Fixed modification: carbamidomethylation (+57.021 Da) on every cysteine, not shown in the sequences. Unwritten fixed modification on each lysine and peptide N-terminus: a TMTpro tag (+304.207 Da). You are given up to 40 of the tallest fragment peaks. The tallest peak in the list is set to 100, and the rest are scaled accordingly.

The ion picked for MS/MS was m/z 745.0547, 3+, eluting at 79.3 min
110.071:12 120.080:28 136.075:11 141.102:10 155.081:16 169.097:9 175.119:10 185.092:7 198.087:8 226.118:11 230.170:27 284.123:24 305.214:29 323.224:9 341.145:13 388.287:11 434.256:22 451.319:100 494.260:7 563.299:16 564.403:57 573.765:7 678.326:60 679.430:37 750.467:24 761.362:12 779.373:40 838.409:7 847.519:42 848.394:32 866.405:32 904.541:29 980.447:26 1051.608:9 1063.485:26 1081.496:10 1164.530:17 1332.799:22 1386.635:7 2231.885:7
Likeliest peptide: EEDTSNTTFGPADLK (confidence 99%)
Elemental formula: C84[13C]14H155N19[15N]4O35
Monoisotopic mass: 2232.1407 Da
Intensity explained: 84%
Cleavages seen: 14 of 14
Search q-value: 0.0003
Source protein: Bromodomain PHD finger transcription factor (Bptf, A2A654)
Residues: 309-323
Measured neutral mass: 2232.142 Da
Explained peaks:
110.071 12 unassigned
120.080 28 immonium F
136.075 11 unassigned
141.102 10 int. PA-CO
155.081 16 int. GP
169.097 9 int. PA
175.119 10 unassigned
185.092 7 unassigned
198.087 8 unassigned
226.118 11 int. GPA
230.170 27 unassigned
284.123 24 int. PAD
305.214 29 cleaved tag
323.224 9 unassigned
341.145 13 int. GPAD
388.287 11 unassigned
434.256 22 b1
451.319 100 y1
494.260 7 unassigned
563.299 16 b2
564.403 57 y2
573.765 7 unassigned
678.326 60 b3
679.430 37 y3
750.467 24 y4
761.362 12 b4-H2O
779.373 40 b4
838.409 7 a5
847.519 42 y5
848.394 32 b5-H2O
866.405 32 b5
904.541 29 y6
980.447 26 b6
1051.608 9 y7
1063.485 26 b7-H2O
1081.496 10 b7
1164.530 17 b8-H2O
1332.799 22 unassigned
1386.635 7 b10
2231.885 7 unassigned

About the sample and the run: Sample source (organism): Mus musculus. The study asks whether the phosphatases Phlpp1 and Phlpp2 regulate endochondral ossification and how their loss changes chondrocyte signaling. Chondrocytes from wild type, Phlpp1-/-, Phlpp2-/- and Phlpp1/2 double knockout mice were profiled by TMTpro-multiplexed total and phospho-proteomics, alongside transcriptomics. Conditions of this sample: material: chondrocytes; extract: total protein (unenriched); fraction: 04. The digest was prepared with trypsin. Instrument: Orbitrap Fusion Lumos.